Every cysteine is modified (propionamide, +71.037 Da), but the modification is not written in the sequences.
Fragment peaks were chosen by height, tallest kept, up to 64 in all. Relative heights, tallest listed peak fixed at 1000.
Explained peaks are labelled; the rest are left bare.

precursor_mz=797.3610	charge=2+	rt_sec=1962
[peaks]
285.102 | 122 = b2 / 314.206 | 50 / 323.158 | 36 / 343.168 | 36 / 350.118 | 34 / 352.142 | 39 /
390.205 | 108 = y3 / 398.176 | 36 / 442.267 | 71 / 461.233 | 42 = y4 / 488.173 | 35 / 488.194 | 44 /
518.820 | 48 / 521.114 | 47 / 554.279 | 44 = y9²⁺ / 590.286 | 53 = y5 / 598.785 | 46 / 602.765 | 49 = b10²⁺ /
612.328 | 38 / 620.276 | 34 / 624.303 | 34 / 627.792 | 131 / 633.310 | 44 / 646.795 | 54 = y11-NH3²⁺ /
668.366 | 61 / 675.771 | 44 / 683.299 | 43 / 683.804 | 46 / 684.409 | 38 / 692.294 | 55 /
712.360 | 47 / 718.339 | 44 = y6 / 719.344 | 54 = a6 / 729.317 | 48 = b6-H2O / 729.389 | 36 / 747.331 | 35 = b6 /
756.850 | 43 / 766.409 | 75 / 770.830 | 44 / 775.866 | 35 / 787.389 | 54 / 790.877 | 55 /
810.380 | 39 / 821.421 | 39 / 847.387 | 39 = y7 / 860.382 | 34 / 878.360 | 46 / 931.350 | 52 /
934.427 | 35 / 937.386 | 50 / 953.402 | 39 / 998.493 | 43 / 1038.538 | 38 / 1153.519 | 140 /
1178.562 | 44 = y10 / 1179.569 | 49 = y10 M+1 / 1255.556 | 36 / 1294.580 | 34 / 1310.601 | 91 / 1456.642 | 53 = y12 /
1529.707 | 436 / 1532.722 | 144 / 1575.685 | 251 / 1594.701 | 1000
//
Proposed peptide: HM(ox)MAFIEQEANEK (95%)
Error: +7.0 ppm
Intensity explained: 17%
Backbone bonds with an ion: 9 of 12
Neutral mass: 1592.707 Da
Order not fixed by the main ion series: F5-I6, N11-K13

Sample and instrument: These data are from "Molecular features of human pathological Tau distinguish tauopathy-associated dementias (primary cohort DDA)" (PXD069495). The sample was prepared from Homo sapiens. Sample conditions: material: cerebral cortex; clinical group: chronic traumatic encephalopathy; extract: sarkosyl-insoluble fraction. The sample was digested using trypsin. Run on timsTOF Pro.